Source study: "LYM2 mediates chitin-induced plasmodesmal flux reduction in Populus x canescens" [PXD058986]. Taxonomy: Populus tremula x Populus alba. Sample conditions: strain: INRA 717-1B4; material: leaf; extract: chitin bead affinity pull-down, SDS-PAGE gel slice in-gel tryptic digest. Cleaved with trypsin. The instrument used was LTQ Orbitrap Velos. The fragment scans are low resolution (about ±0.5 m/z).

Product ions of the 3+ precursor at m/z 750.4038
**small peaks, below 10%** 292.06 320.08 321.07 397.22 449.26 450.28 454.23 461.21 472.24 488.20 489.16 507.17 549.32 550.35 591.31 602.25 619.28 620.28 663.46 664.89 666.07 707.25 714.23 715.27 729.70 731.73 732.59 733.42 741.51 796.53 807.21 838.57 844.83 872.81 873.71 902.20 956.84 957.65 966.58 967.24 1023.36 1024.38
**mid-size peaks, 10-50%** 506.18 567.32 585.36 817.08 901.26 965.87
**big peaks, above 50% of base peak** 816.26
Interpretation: (cam)-FDEGLPPILTALEVQGHSIR (confidence 0.30) / FD(cam)EGLPPILTALEVQGHSIR (confidence 0.05)
Precursor neutral mass: 2248.190 Da
Matched peaks under the best match:
b2+	320.08
b3+	449.26
b3+ isotope	450.28
b4-H2O+	488.20
b4+	506.18
b4+ isotope	507.17
a5+	591.31
b5+	619.28
b5+ isotope	620.28
y15++	816.26
y16++	872.81
y17++	901.26
y18++	965.87
y19++	1023.36